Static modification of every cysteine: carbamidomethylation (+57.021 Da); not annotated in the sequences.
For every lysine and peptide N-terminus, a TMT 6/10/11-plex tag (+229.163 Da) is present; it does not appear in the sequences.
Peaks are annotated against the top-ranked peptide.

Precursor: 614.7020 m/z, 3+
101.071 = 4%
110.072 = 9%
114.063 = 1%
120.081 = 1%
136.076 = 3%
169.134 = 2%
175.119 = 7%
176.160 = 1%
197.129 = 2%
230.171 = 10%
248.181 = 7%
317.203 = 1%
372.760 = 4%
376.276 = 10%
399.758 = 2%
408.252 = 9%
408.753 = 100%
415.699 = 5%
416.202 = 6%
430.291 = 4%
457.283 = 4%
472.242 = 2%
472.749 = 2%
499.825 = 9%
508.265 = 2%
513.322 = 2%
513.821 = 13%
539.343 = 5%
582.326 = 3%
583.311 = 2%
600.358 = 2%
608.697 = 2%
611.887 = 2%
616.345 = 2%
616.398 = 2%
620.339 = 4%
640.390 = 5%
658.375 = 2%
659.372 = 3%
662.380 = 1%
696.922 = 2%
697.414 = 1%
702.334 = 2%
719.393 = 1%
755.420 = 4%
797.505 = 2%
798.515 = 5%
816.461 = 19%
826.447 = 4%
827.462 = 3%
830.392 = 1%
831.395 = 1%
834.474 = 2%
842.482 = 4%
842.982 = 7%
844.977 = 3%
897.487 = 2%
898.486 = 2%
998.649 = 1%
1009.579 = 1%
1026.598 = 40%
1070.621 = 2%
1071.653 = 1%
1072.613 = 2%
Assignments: 175.119 is y1 +R | 620.339 is y6 | 816.461 is y8 +PV | 1026.598 is y10 +PL | 408.753 is b3 2+ +KND | 457.283 is b4 2+ +P | 513.821 is b5 2+ +L | 611.887 is b7 2+ +PV | 1009.579 is y10-NH3 | 696.922 is b9-H2O 2+ | 697.414 is b9-NH3 2+ | 608.697 is prec-H2O 3+ | 169.134 is internal PV-CO | 197.129 is internal PV | 230.171 is intact tag
Proposed sequence: KNDPLPVSTVGTR
Confidence in the match: 99%
Modified residues: only the fixed ones
Molecular formula: C75[13C]8H142N20[15N]2O24
Monoisotopic mass: 1841.0776 Da
Mass error: +3.5 ppm
Matched intensity: 57%
Backbone bonds with an ion: 5 of 12
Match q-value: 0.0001
Species: Rattus norvegicus
Residues whose order the peaks leave open: K1-D3, P6-V7, S8-T12

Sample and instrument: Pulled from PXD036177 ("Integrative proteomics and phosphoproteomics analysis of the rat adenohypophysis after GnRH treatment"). Sample source (organism): Rattus norvegicus. Sample details: material: adenohypophysis; multiplexed conditions: negative control and GnRH (gonadorelin) treated. Enzymatic digestion was performed using trypsin. Spectra were recorded on Q Exactive HF using HCD fragmentation.